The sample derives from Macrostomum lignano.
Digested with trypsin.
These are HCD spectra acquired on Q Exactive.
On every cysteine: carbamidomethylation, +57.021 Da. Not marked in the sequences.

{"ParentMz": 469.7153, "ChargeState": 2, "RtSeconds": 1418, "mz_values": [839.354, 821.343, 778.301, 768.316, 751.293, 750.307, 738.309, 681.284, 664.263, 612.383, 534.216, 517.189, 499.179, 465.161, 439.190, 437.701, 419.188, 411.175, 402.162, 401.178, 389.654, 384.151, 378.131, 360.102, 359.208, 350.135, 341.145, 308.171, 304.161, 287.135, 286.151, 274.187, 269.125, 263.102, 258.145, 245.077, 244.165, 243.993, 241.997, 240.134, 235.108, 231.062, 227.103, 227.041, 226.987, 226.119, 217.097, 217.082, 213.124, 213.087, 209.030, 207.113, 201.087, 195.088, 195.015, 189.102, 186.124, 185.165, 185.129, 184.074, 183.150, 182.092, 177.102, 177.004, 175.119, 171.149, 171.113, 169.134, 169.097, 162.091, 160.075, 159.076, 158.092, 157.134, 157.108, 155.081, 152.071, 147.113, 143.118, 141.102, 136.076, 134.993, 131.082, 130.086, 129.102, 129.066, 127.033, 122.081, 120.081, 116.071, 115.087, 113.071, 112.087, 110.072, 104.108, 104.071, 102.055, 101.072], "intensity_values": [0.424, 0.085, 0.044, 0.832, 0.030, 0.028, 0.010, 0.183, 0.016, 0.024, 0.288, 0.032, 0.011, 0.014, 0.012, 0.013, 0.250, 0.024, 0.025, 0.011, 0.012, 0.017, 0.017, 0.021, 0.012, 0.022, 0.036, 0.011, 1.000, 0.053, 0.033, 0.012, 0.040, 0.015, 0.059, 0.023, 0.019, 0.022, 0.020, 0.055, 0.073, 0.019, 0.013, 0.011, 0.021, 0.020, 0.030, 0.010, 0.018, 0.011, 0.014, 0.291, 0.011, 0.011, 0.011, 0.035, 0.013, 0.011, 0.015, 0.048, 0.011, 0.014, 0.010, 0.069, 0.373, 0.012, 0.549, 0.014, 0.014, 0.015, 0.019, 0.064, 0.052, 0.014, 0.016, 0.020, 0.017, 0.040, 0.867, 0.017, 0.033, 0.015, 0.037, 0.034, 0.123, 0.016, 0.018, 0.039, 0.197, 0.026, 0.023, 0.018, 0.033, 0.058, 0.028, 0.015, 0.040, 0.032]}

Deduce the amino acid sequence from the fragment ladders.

The precursor ion at m/z 469.7153 carries charge 2+, so its neutral mass is 937.416 Da.

The y ladder begins at 19.018 (water plus a proton) and is read from the C-terminus:
y1 175.119: +156.101 = R
y2 304.161: +129.042 = E
y3 419.188: +115.027 = D
y4 534.216: +115.028 = D
y5 681.284: +147.068 = F
y6 768.316: +87.032 = S
y7 839.354: +71.038 = A
The whole peptide (MH+) lies 99.07 above the last y ion, matching V

b-ion series, N-terminus onward, starting at 1.007 (a proton):
b2 171.113: +170.106 = a gap, perhaps A + V, or G + L/I
b3 258.145: +87.032 = S

Matched peptide: VASFDDER. Calculated mass: 937.414 Da.

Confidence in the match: 99%
Peak identities: y1 at 175.119; y2 at 304.161; y3 at 419.188; y4 at 534.216; y5 at 681.284; y5++ at 341.145; y6 at 768.316; y7 at 839.354; b2 at 171.113; b3 at 258.145; y1-H2O at 157.108; y1-NH3 at 158.092; y2-H2O at 286.151; y2-NH3 at 287.135; y3-H2O at 401.178; y3-NH3 at 402.162; y4-NH3 at 517.189; y5-NH3 at 664.263; y6-H2O at 750.307; y6-NH3 at 751.293; y7-H2O at 821.343; y7-H2O++ at 411.175; b3-H2O at 240.134; a2 at 143.118; internal AS-CO at 131.082; internal AS at 159.076; internal SF-CO at 207.113; internal DE-CO at 217.082; internal SF-H2O at 217.097; internal DD at 231.062; internal SF at 235.108; internal DE at 245.077; internal FD at 263.102; internal SFD at 350.135; internal DDE at 360.102; internal FDD at 378.131; internal SFDD at 465.161; imm(E) at 102.055; imm(R-NH3) at 112.087; imm(F) at 120.081